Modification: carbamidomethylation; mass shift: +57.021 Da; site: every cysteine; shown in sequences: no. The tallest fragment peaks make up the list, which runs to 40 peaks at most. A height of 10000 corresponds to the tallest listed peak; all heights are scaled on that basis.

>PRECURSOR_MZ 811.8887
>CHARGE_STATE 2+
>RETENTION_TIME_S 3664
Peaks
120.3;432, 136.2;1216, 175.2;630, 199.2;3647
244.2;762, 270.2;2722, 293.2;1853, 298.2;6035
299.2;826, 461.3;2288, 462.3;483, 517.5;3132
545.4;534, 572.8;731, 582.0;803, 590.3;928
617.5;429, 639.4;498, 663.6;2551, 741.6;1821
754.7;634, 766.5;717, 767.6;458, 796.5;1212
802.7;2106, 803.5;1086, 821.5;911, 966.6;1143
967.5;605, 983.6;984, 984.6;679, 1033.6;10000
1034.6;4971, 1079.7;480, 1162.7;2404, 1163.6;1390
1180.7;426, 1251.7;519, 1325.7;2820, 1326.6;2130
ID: (+26.02)-DGVYEPDFEKLER
Chance of being right: 85%
Close rivals: another sequence or form [15%]
Modifications: an acetaldehyde adduct on the N-terminus | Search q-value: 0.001 | Order taken from the database: P6-D7, F8-E9, K10-E12
Peak identities: 120.3 Imm-F, 136.2 Imm-Y, 175.2 y1, 199.2 b2, 270.2 a3, 298.2 b3, 461.3 b4, 462.3 b4 iso1, 517.5 y8^2+, 545.4 y4, 582.0 y9^2+, 590.3 b5, 663.6 y10^2+, 741.6 y12^2+, 821.5 y6, 1033.6 y8, 1034.6 y8 iso1, 1162.7 y9, 1163.6 y9 iso1, 1325.7 y10, 1326.6 y10 iso1

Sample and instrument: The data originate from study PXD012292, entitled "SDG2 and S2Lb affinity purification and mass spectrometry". Organism(s): Arabidopsis thaliana. Experimental condition: material: seedlings; time: 10 days old. Protease: trypsin. Acquired on Orbitrap Fusion. Fragment masses are of low resolution, good to about 0.5 m/z.